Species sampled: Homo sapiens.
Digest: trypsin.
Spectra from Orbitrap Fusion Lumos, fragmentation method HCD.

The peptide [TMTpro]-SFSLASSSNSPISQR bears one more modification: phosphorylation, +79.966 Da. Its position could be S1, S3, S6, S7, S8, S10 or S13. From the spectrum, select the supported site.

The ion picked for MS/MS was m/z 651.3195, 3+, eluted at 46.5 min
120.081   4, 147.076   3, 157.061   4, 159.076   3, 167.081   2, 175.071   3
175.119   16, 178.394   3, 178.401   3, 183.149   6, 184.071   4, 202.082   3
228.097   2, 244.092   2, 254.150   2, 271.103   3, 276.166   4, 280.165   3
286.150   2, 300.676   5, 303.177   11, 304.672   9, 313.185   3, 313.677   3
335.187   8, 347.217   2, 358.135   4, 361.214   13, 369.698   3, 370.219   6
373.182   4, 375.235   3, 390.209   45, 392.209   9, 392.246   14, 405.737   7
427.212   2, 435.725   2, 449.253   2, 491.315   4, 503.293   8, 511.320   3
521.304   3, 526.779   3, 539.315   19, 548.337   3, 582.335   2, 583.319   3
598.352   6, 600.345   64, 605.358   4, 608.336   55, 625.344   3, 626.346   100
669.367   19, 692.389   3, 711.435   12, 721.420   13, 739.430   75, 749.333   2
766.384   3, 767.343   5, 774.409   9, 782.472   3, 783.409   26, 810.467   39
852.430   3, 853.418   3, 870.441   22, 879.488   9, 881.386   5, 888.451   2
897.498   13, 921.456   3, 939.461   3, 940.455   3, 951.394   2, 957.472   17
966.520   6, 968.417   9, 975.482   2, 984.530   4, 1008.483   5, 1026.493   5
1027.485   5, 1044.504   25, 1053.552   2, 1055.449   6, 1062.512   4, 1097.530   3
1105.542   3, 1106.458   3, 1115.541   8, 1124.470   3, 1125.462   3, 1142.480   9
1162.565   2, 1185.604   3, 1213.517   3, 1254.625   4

Take y6 at 767.343, y7 at 881.386 and b9 at 1185.604: this evidence fits S10 and not S8. Take y6 at 767.343, y7 at 881.386 and y8 at 968.417: this evidence fits S10 and not S7. Putting the modification on S10 matches y3 at 390.209, y4 at 503.293 and y5 at 600.345; putting it on S13 does not. Modification site S10, peptide [TMTpro]-SFSLASSSNS[Phospho]PISQR.

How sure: confident, 99%
Interpreted peaks:
b3	626.346
b4	739.430
y5	600.345
b3-H2O	608.336
y3	390.209
b5	810.467
y7-H3PO4	783.409
y10-H3PO4	1044.504
y8-H3PO4	870.441
b2	539.315
y6-H3PO4	669.367
y9-H3PO4	957.472
y1	175.119
b1	392.246
b6	897.498
b4-H2O	721.420
a4	711.435
y2	303.177
y10	1142.480
b6-H2O	879.488
y8	968.417
y7-H3PO4++	392.209
y6-H3PO4++	335.187
y4	503.293
y11-H3PO4	1115.541
y9	1055.449
b7-H2O	966.520
a3	598.352
y5++	300.676
y7	881.386
y6	767.343
b10-H3PO4	1254.625
internal-SS-H2O	157.061
internal-SN-H2O	184.071
immonium F	120.081
y3-NH3	373.182
b7	984.530
b9	1185.604
internal-SS-CO	147.076
a5	782.472
y5-NH3	583.319
y10-NH3	1125.462
internal-SS	175.071
y10-H2O	1124.470
internal-SN	202.082
a2	511.320
y11	1213.517
b2-H2O	521.304
internal-AS	159.076
b8-H2O	1053.552
y6-H2O	749.333
y2-NH3	286.150
y8-NH3	951.394
y8-H3PO4++	435.725
y5-H2O	582.335